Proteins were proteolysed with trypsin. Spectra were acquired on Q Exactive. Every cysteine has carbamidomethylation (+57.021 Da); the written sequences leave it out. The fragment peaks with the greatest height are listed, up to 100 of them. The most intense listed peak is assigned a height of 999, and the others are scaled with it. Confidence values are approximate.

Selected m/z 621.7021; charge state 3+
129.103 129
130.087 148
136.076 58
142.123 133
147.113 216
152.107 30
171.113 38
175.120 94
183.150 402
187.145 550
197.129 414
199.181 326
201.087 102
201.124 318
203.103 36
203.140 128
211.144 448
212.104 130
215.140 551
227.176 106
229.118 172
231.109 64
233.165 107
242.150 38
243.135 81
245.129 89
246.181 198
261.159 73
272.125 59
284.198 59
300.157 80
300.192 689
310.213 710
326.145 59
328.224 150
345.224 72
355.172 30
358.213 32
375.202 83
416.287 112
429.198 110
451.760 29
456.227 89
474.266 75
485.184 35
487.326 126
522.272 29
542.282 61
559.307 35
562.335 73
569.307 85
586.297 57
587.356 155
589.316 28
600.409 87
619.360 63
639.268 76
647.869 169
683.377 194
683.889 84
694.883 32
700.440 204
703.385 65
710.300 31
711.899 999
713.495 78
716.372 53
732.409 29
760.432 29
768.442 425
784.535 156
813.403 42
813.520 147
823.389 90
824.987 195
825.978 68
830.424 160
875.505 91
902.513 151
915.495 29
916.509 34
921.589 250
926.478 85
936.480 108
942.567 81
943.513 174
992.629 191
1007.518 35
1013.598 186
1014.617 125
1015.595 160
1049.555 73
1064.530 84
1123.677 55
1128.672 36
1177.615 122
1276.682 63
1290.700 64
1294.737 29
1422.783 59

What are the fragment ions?
147.113 y1, 246.181 y2, 416.287 y4, 487.326 y5, 600.409 y6, 713.495 y7, 784.535 y8, 921.589 y9, 992.629 y10, 1123.677 y11, 562.335 y11^2, 619.360 y12^2, 1294.737 y13, 647.869 y13^2, 1422.783 y15, 711.899 y15^2, 768.442 y16^2, 824.987 y17^2, 875.505 y18^2, 215.140 b2, 328.224 b3, 129.103 y1-H2O, 130.087 y1-NH3, 703.385 y15-NH3^2, 197.129 b2-H2O, 310.213 b3-H2O, 187.145 a2, 171.113 int. IG, 199.181 int. LI-CO, 227.176 int. LI, 242.150 int. IGA, 284.198 int. LIG

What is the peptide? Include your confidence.
ITLIGAGNMAHAIIAGLVK
Match probability: 0.99
Lower-ranked matches: n/a
Probable co-eluting peptide: DIAEILIEGLR, 2+, precursor 621.36. Ions: 175.120 y1, 229.118 b2, 300.157 b3, 345.224 y3, 429.198 b4, 474.266 y4, 542.282 b5, 587.356 y5, 700.440 y6, 813.520 y7, 942.567 y8, 1013.598 y9